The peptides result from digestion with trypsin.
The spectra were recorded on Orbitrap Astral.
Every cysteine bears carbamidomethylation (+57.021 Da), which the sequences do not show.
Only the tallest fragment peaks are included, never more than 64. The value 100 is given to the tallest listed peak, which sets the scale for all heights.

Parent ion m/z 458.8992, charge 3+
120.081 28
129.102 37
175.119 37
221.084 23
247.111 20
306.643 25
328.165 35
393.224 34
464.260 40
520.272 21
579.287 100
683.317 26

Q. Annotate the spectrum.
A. y1 +R = 175.119; y3 +FA = 393.224; y4 +A = 464.260; y5 +D = 579.287; b2 +VM[Oxidation] = 247.111; b5^2 +IHD = 306.643; b6 +A = 683.317; imm. F = 120.081

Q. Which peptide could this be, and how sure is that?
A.
  VM[Oxidation]IHDALDAFAR, very strong, 99%

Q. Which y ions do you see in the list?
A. y1, y3, y4 and y5.